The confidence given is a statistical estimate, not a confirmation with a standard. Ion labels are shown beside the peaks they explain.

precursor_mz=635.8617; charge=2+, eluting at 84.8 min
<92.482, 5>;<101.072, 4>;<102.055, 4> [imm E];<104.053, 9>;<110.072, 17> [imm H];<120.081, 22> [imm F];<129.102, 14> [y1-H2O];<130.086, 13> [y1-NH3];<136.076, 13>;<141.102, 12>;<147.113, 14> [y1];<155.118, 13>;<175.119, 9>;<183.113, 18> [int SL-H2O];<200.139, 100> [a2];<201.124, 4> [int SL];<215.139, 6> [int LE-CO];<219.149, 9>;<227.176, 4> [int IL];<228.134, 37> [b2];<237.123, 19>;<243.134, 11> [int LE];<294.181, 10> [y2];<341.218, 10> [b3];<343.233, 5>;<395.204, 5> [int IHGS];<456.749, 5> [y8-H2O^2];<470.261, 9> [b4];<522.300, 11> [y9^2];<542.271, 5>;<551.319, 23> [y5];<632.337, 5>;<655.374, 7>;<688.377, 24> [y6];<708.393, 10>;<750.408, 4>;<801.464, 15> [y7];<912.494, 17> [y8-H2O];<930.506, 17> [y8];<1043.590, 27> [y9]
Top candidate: NILEIHGSLFK
Posterior probability: 0.99
Molecular formula: C59H95N15O16; Mass error: +0.6 ppm; Backbone bonds with an ion: 7 of 10; Protein match: NAD-dependent protein deacylase sirtuin-5, mitochondrial (sirt5, A0A8C4GUS0)

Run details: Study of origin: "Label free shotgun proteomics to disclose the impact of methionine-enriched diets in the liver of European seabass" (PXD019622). organism=Dicentrarchus labrax. Experimental condition: material: liver; time: 85 days of feeding. Digestion was done with trypsin. The mass spectrometer was Q Exactive.